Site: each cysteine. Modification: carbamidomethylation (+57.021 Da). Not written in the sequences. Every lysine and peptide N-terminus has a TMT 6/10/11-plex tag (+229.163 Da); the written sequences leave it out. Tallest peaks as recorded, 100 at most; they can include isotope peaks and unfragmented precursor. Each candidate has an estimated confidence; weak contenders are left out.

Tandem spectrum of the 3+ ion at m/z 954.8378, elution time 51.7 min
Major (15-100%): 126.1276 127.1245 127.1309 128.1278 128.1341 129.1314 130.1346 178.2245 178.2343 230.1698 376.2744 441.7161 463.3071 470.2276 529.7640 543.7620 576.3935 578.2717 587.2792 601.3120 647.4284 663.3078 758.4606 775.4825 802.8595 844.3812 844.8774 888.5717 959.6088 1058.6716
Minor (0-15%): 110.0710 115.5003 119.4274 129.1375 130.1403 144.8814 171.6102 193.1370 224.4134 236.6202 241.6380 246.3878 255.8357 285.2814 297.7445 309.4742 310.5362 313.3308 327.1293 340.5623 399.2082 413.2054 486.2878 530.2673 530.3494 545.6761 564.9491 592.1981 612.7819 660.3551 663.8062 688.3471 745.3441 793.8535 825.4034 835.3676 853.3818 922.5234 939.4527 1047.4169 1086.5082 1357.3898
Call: QQN(+0.98)SHGGFSSTQDTVVALQALSK
Estimated probability: 98%
Theoretical neutral mass: 2861.4925 Da
Precursor error: -0.3 ppm
Intensity explained: 72%
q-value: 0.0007
What each peak is: 376.2744 y1 +K | 463.3071 y2 +S | 576.3935 y3 +L | 647.4284 y4 +A | 775.4825 y5 +Q | 888.5717 y6 +L | 959.6088 y7 +A | 1058.6716 y8 +V | 486.2878 b2 +QQ | 601.3120 b3 +N(+0.98) | 688.3471 b4 +S | 825.4034 b5 +H | 413.2054 b5++ | 441.7161 b6++ +G | 939.4527 b7 +G | 470.2276 b7++ | 1086.5082 b8 +F | 543.7620 b8++ | 587.2792 b9++ +S | 745.3441 b12++ +STQ | 802.8595 b13++ +D | 853.3818 b14++ +T | 758.4606 y5-NH3 | 578.2717 b9-H2O++ | 793.8535 b13-H2O++ | 844.3812 b14-H2O++ | 660.3551 a4 | 110.0710 imm H | 230.1698 whole tag | 126.1276 tag reporter | 127.1245 tag reporter | 127.1309 tag reporter | 128.1278 tag reporter | 128.1341 tag reporter | 129.1314 tag reporter | 129.1375 tag reporter | 130.1346 tag reporter | 130.1403 tag reporter | 844.8774 b14-H2O++ isotope

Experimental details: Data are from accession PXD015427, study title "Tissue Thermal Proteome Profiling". Material from Rattus norvegicus was analysed. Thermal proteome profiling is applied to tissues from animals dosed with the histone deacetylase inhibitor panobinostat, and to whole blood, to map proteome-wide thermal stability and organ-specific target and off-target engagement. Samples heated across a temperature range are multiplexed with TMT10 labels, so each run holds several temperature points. The peptides result from digestion with trypsin. The measurements used Q Exactive as the mass spectrometer and HCD for fragmentation.